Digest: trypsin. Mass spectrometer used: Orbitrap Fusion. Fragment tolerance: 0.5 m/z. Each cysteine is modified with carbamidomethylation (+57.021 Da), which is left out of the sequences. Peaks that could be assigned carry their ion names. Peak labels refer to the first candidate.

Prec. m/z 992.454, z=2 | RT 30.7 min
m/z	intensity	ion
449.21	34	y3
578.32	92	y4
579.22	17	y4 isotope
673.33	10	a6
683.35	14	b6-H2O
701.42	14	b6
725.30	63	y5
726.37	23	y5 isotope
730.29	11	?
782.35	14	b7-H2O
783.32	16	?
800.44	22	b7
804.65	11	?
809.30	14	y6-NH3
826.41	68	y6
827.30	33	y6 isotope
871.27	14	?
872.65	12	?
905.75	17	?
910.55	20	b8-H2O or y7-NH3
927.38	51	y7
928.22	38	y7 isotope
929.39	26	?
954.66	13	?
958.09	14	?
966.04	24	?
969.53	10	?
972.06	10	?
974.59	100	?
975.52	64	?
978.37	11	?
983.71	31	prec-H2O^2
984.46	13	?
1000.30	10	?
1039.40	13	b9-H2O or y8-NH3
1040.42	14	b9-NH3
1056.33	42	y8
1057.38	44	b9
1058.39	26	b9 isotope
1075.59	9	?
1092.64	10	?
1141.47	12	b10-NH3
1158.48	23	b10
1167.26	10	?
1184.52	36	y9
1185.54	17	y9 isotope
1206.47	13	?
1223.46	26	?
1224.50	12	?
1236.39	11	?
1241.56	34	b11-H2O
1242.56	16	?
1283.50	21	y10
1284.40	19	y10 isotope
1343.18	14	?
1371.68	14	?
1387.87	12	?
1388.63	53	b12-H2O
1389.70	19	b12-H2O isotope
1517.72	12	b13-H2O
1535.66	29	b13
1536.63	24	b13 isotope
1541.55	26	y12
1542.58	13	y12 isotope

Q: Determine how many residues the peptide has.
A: Length: 16 residues.

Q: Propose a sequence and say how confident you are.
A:
1. EITVEEVQETTFENCR [confident]

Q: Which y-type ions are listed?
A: y3, y4, y5, y6, y7, y8, y9, y10 and y12.